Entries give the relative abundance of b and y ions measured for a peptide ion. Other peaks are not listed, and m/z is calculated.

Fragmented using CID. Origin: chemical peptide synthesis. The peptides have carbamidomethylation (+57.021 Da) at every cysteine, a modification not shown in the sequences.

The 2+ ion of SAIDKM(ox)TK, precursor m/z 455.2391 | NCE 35
147.113 | 51 = y1
159.076 | 152 = b2
248.160 | 34 = y2
262.149 | 17 = y4^2+
272.160 | 68 = b3
319.663 | 17 = y5^2+
331.663 | 34 = b6^2+
376.205 | 999 = y6^2+
387.187 | 169 = b4
395.196 | 119 = y3
411.723 | 288 = y7^2+
515.282 | 34 = b5
523.291 | 390 = y4
638.318 | 626 = y5
662.318 | 34 = b6
751.402 | 339 = y6
763.365 | 85 = b7

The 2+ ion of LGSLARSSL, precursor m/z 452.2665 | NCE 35
132.102 | 70 = y1
171.113 | 220 = b2
219.134 | 100 = y2
258.145 | 230 = b3
306.166 | 80 = y3
323.698 | 30 = y6^2+
343.203 | 170 = b7^2+
367.214 | 310 = y7^2+
371.229 | 240 = b4
386.719 | 689 = b8^2+
395.725 | 280 = y8^2+
442.266 | 100 = b5
462.267 | 300 = y4
533.304 | 999 = y5
598.367 | 190 = b6
646.388 | 260 = y6
685.399 | 130 = b7
733.420 | 579 = y7
772.431 | 290 = b8
790.442 | 250 = y8

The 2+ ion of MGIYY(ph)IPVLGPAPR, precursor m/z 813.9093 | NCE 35
272.172 | 20 = y2
302.153 | 70 = b3
440.262 | 70 = y4
460.290 | 20 = y9^2+
465.217 | 40 = b4
497.283 | 450 = y5
610.367 | 270 = y6
663.336 | 240 = y11^2+
708.246 | 420 = b5
709.436 | 100 = y7
719.878 | 110 = y12^2+
748.389 | 40 = y13^2+
806.488 | 999 = y8
821.330 | 100 = b6
918.383 | 30 = b7
919.572 | 380 = y9
1017.452 | 230 = b8
1130.536 | 300 = b9
1162.602 | 330 = y10
1187.557 | 60 = b10
1284.610 | 10 = b11
1325.665 | 230 = y11
1355.647 | 40 = b12
1452.700 | 10 = b13

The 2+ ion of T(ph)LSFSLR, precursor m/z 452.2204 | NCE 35
175.119 | 60 = y1
261.655 | 10 = y4^2+
288.203 | 70 = y2
295.105 | 559 = b2
375.235 | 200 = y3
382.137 | 340 = b3
522.303 | 629 = y4
529.206 | 40 = b4
609.336 | 999 = y5
616.238 | 30 = b5
729.322 | 30 = b6

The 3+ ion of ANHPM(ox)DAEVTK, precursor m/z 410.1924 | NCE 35
147.113 | 40 = y1
174.118 | 20 = y3^2+
186.087 | 40 = b2
238.639 | 90 = y4^2+
248.160 | 90 = y2
274.158 | 50 = y5^2+
284.121 | 130 = b5^2+
323.146 | 260 = b3
331.671 | 180 = y6^2+
341.634 | 200 = b6^2+
347.229 | 390 = y3
377.153 | 589 = b7^2+
405.189 | 200 = y7^2+
420.199 | 40 = b4
441.674 | 120 = b8^2+
453.715 | 999 = y8^2+
476.271 | 919 = y4
491.208 | 50 = b9^2+
522.245 | 420 = y9^2+
541.732 | 50 = b10^2+
547.309 | 190 = y5
567.234 | 30 = b5
579.266 | 909 = y10^2+
662.336 | 170 = y6
682.261 | 90 = b6
753.298 | 20 = b7
882.341 | 30 = b8
906.424 | 30 = y8

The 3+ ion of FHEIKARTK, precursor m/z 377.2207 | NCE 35
238.153 | 60 = y4^2+
285.135 | 480 = b2
302.200 | 80 = y5^2+
328.182 | 669 = b5^2+
358.742 | 719 = y6^2+
363.700 | 30 = b6^2+
404.262 | 30 = y3
414.177 | 899 = b3
423.264 | 310 = y7^2+
441.751 | 40 = b7^2+
475.299 | 260 = y4
492.275 | 999 = b8^2+
527.261 | 60 = b4
603.394 | 30 = y5
716.478 | 30 = y6

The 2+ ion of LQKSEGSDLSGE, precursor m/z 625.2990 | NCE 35
205.082 | 50 = y2
242.150 | 120 = b2
292.114 | 110 = y3
370.245 | 50 = b3
405.198 | 100 = y4
423.204 | 10 = b8^2+
457.277 | 40 = b4
479.746 | 40 = b9^2+
504.728 | 30 = y10^2+
520.225 | 70 = y5
523.262 | 60 = b10^2+
551.772 | 100 = b11^2+
568.757 | 160 = y11^2+
586.320 | 230 = b5
607.257 | 999 = y6
643.341 | 50 = b6
664.278 | 80 = y7
730.373 | 90 = b7
793.321 | 50 = y8
845.400 | 130 = b8
880.353 | 110 = y9
958.484 | 250 = b9
1008.448 | 430 = y10
1045.516 | 50 = b10
1102.537 | 40 = b11
1136.507 | 10 = y11

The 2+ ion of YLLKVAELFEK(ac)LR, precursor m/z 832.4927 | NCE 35
277.155 | 80 = b2
288.203 | 20 = y2
344.723 | 20 = b6^2+
390.239 | 60 = b3
458.309 | 90 = y3
518.334 | 80 = b4
587.351 | 160 = y4
617.402 | 310 = b5
637.877 | 200 = y10^2+
688.439 | 130 = b6
694.419 | 270 = y11^2+
734.420 | 320 = y5
750.961 | 30 = y12^2+
817.482 | 120 = b7
847.504 | 250 = y6
930.566 | 150 = b8
976.546 | 310 = y7
1047.583 | 999 = y8
1077.634 | 80 = b9
1146.652 | 689 = y9
1206.677 | 60 = b10
1274.747 | 110 = y10
1376.782 | 40 = b11
1387.831 | 40 = y11
1489.866 | 60 = b12

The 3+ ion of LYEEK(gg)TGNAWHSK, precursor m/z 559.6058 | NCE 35
234.145 | 20 = y2
277.155 | 100 = b2
371.204 | 30 = y3
400.196 | 20 = y7^2+
406.197 | 20 = b3
450.720 | 40 = y8^2+
525.249 | 10 = b8^2+
535.240 | 30 = b4
571.789 | 70 = y9^2+
628.320 | 50 = y5
636.310 | 120 = y10^2+
700.831 | 999 = y11^2+
722.336 | 20 = b11^2+
742.363 | 30 = y6
765.852 | 20 = b12^2+
777.378 | 10 = b5
782.363 | 420 = y12^2+
799.385 | 30 = y7
900.432 | 20 = y8

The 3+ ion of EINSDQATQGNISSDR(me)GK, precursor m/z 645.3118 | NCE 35
243.134 | 40 = b2
332.175 | 80 = y6^2+
357.177 | 10 = b3
374.251 | 20 = y3
388.717 | 30 = y7^2+
445.738 | 20 = y8^2+
474.249 | 200 = y9^2+
538.278 | 170 = y10^2+
559.236 | 350 = b5
588.802 | 529 = y11^2+
624.321 | 609 = y12^2+
688.350 | 549 = y13^2+
745.863 | 789 = y14^2+
789.379 | 749 = y15^2+
846.401 | 999 = y16^2+